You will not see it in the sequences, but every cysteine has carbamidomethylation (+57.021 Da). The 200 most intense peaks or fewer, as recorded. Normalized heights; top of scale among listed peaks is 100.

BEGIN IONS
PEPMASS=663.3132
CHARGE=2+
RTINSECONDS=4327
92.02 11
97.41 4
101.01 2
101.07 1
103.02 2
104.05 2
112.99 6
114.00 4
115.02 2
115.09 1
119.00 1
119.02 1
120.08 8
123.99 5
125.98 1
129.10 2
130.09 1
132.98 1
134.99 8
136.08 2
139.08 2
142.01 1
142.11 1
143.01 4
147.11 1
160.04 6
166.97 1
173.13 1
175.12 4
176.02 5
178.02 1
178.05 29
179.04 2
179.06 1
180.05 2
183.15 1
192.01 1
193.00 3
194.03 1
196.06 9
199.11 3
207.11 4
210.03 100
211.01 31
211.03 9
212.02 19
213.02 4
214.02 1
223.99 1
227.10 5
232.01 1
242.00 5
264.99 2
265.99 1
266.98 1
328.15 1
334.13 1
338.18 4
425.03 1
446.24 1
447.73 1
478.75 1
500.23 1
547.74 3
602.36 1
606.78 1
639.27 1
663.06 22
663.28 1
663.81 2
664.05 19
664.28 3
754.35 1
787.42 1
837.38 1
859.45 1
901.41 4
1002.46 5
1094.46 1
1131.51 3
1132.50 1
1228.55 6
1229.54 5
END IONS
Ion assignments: 120.08 immonium F, 136.08 immonium Y, 175.12 y1, 338.18 y2, 754.35 y5, 901.41 y6, 1002.46 y7, 1131.51 y8, 1132.50 y8 13C, 1228.55 y9
Matches:
- PPETFTWEYR: very likely
Modified residues: none; Chemical formula: C63H84N14O18; Calculated monoisotopic mass: 1324.6088 Da; Backbone bonds with an ion: 7 of 9; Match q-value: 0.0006; Source protein: Bleomycin hydrolase (BLMH, Q13867); Organism: Homo sapiens; Neutral mass: 1324.612 Da; Residues whose order the peaks leave open: T6-E8

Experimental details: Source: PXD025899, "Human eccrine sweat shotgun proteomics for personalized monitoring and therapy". The sample comes from Homo sapiens. Recorded for this sample: run type: pooled QC. Enzymatic digestion was performed using trypsin. Instrument: Q Exactive Plus (fragmentation by HCD).